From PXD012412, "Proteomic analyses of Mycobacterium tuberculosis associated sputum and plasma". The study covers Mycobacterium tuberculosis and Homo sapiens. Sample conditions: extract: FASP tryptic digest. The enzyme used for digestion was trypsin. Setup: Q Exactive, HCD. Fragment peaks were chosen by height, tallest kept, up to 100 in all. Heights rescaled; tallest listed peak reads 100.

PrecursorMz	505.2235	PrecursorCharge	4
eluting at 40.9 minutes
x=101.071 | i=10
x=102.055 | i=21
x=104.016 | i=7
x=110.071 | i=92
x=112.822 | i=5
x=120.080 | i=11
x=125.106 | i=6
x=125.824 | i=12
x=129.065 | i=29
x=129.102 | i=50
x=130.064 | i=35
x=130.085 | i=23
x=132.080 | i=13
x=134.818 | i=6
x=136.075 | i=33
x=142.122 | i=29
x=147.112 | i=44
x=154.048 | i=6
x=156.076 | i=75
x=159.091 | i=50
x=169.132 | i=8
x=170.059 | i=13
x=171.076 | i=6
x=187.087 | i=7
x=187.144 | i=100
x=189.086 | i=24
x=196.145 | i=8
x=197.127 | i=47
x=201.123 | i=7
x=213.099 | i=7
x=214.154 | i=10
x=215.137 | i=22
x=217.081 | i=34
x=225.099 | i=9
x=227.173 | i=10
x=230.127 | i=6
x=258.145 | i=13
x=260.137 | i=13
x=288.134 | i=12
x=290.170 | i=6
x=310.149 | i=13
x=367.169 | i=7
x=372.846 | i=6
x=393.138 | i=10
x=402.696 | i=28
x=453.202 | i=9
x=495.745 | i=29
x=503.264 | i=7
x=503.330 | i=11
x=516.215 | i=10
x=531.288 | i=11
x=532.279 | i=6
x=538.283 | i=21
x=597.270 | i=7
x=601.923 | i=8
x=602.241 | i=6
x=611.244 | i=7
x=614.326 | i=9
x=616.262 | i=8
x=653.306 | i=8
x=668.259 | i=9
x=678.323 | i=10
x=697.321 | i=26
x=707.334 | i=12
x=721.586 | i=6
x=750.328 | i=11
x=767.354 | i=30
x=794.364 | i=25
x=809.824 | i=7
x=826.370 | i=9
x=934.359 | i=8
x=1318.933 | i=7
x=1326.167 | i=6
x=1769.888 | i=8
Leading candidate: LTWASHEKMHEGDEGPGH, very strong
Chemical formula: C86H124N26O29S; Calculated monoisotopic mass: 2016.8748 Da; Explained intensity: 38%; Cleavages seen: 9 of 17; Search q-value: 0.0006; Protein's organism: Homo sapiens; Termini: one end was not made by the enzyme
Marked peaks: y1 = 156.076, y2 = 213.099, y3 = 310.149, y4 = 367.169, y6 = 611.244, y7 = 668.259, y9 = 934.359, y14+++ = 516.215, y16+++ = 601.923, b2 = 215.137, b14++ = 826.370, b2-H2O = 197.127, b6-H2O = 678.323, a2 = 187.144, imm E = 102.055, imm H = 110.071, imm W = 159.091